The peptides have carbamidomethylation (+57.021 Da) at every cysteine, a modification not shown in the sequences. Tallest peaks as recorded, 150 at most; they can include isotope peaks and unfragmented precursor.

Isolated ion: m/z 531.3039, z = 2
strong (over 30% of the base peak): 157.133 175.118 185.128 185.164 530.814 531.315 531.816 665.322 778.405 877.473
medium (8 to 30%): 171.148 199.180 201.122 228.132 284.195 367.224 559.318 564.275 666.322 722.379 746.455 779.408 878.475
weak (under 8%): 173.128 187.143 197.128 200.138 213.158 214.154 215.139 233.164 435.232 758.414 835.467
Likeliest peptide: LAVLTEYPR - 0.99
Molecular formula: C49H80N12O14
Explained intensity: 53%
Cleavages seen: 6 of 8
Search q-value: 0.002
What each peak is: 157.13 (a2), 175.12 (y1), 185.13 (b2), 185.16 (internal VL-CO), 187.14 (internal LT-CO), 197.13 (internal LT-H2O), 213.16 (internal VL), 215.14 (internal LT), 284.20 (b3), 435.23 (y3), 564.28 (y4), 665.32 (y5), 666.32 (y5 isotope), 778.41 (y6), 779.41 (y6 isotope), 877.47 (y7), 878.48 (y7 isotope)

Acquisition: The sample: organism: Homo sapiens; material: dental calculus (archaeological); extract: SP3 protein extraction, trypsin digest. The digesting enzyme was trypsin. Instrument used: Q Exactive.